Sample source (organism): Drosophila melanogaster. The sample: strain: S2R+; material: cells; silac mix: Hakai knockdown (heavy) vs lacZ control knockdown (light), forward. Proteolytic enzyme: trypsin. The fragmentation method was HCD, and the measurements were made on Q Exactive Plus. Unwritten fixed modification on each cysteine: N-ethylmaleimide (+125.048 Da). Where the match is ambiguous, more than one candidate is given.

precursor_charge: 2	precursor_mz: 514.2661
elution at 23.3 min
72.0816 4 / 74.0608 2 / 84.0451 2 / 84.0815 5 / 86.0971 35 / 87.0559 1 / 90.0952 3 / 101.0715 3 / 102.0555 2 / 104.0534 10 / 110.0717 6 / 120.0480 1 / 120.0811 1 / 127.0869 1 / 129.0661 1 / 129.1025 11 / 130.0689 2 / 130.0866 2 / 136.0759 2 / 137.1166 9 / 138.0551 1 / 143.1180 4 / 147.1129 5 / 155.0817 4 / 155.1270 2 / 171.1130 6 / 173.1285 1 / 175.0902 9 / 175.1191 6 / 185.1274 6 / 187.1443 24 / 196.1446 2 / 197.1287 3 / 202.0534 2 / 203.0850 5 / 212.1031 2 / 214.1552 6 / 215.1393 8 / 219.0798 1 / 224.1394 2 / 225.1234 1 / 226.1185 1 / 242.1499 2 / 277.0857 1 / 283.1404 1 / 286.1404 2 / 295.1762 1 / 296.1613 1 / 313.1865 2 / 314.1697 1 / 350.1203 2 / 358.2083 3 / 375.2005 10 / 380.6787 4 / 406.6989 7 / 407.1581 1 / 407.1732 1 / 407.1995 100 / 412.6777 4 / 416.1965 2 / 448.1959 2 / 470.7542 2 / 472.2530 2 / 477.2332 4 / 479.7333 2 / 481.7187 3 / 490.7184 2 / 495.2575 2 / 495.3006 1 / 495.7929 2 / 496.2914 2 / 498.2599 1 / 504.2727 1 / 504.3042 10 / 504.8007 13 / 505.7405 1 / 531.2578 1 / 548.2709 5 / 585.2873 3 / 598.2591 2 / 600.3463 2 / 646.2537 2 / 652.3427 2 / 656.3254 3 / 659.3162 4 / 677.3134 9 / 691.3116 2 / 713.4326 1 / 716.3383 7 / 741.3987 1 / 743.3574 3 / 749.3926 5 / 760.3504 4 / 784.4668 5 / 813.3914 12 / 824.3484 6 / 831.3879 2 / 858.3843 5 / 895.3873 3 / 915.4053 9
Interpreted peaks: {"y1": 185.13, "y2": 313.19, "y4": 531.26, "y6": 659.32, "y7": 716.34, "y8": 813.39, "y8^2": 407.20, "b2": 215.14, "y2-H2O": 295.18, "y2-NH3": 296.16, "y7-CH4SO": 652.34, "y8-CH4SO": 749.39, "y8-CH4SO^2": 375.20, "b2-H2O": 197.13, "a1": 74.06, "a2": 187.14, "int. PG-CO": 127.09, "int. GA": 129.07, "int. PG": 155.08, "int. PGG": 212.10, "int. AM[Oxidation]": 219.08, "int. PGGA": 283.14, "imm(Q-NH3)": 84.05, "imm(L/I)": 86.10, "imm(Q)": 101.07, "imm(M)": 104.05}
Peptide: TLPGGAM[Oxidation]AQR[Label:13C(6)15N(4)]
P(correct): 99%
Modified residues: oxidation on M7 and a heavy SILAC label on R10; Theoretical neutral mass: 1026.5156 Da; Mass error: +2.0 ppm; Share of listed intensity explained: 50%; Backbone bonds with an ion: 6 of 9; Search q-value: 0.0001; Order not shown by the fragments: T1-L2, G5-A6, M7-A8